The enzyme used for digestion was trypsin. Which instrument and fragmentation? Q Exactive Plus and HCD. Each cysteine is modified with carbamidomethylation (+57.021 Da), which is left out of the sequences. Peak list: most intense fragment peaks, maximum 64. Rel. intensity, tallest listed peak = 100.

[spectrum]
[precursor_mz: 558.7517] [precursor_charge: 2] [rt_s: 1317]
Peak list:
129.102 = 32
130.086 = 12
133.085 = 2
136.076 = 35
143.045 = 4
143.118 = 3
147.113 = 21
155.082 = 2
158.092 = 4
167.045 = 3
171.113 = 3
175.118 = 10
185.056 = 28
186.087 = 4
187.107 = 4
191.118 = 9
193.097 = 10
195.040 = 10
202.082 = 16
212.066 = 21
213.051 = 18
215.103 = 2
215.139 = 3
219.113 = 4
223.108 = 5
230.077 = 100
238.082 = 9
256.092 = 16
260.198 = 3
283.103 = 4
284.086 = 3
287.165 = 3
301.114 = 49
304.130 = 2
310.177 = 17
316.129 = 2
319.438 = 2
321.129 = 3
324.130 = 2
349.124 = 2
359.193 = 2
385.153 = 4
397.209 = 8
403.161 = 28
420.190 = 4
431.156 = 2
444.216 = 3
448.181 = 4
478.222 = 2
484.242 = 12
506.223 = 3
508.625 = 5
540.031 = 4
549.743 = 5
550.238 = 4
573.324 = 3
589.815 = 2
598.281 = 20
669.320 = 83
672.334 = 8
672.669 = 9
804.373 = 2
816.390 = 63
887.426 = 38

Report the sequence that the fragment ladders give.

The precursor m/z of 558.7517 at charge 2+ translates to a neutral mass of 1115.489 Da.

y series | from C-terminus | start H2O + H+ (19.018):
y1 147.113: +128.095 = K
y2 310.177: +163.064 = Y
y3 397.209: +87.032 = S
y4 484.242: +87.033 = S
y5 598.281: +114.039 = N
y6 669.320: +71.039 = A
y7 816.390: +147.070 = F
y8 887.426: +71.036 = A
Subtract the last y ion from the whole peptide (MH+): 229.07 = maybe D + N; order not shown

b series, read from the N-terminus, beginning at a proton (1.007):
b2 230.077: +229.070 = maybe D + N; order not shown
b3 301.114: +71.037 = A
b4 448.181: +147.067 = F

Partial sequence: <gap 229.070>AFANSSYK.

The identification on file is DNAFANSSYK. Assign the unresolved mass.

229.070 Da is DN, whose residues add up to 229.070.
The whole peptide comes to 1115.488 Da, against 1115.489 measured.

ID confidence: 99%
Ion assignments: y1-H2O at 129.102, y1-NH3 at 130.086, imm. Y at 136.076, y1 at 147.113, internal NA-CO at 158.092, internal NA at 186.087, internal AF-CO at 191.118, a2 at 202.082, b2-H2O at 212.066, b2-NH3 at 213.051, internal AF at 219.113, b2 at 230.077, b3-H2O at 283.103, b3-NH3 at 284.086, b3 at 301.114, y2 at 310.177, y3 at 397.209, a4 at 420.190, b4-NH3 at 431.156, y8++ at 444.216, b4 at 448.181, y4 at 484.242, precursor-H2O++ at 549.743, precursor-NH3++ at 550.238, y5 at 598.281, y6 at 669.320, y7 at 816.390, y8 at 887.426